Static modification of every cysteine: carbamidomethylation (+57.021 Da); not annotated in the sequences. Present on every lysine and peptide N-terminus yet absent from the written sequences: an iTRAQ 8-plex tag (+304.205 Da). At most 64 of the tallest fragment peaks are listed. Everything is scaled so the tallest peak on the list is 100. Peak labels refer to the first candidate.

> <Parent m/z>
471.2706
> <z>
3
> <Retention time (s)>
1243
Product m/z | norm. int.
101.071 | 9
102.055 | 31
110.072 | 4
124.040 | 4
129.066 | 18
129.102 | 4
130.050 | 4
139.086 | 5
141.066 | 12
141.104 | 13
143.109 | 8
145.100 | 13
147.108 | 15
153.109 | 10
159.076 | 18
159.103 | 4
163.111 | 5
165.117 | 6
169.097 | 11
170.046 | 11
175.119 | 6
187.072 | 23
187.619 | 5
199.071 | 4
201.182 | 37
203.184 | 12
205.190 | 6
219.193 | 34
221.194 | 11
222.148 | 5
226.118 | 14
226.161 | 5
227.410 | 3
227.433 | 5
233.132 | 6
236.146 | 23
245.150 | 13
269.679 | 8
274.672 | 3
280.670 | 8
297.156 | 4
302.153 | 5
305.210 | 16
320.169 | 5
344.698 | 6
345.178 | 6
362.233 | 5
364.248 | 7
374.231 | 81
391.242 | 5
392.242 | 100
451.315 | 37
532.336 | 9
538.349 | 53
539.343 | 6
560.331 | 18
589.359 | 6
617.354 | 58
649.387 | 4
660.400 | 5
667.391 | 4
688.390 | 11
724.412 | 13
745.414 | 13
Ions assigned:
m/z 451.315: y1
m/z 226.161: y1++
m/z 538.349: y2
m/z 269.679: y2++
m/z 667.391: y3
m/z 724.412: y4
m/z 392.242: b1
m/z 560.331: b3
m/z 617.354: b4
m/z 688.390: b5
m/z 745.414: b6
m/z 649.387: y3-H2O
m/z 364.248: a1
m/z 532.336: a3
m/z 589.359: a4
m/z 660.400: a5
m/z 226.118: internal PAG
m/z 297.156: internal PAGA
m/z 102.055: E immonium
m/z 305.210: tag ion
Proposed sequence: SPAGAGESK
Posterior probability: 0.99
Modifications: only the fixed ones
Molecular formula: C46[13C]14H102N16[15N]2O20
Calculated mass: 1410.7928 Da
Precursor error: -2.0 ppm
Matched intensity: 46%
Bond coverage: 7 of 8
Observed mass: 1410.790 Da
Termini: one end was not made by the enzyme
Residues the ladder does not order: P2-A3

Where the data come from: The sample originates from Capra hircus. Sample conditions: strain: Anhui white goat; material: ovary; itraq mix: prepubertal and pubertal ovaries. Enzyme used for proteolysis: trypsin. Instrument of acquisition: Q Exactive HF.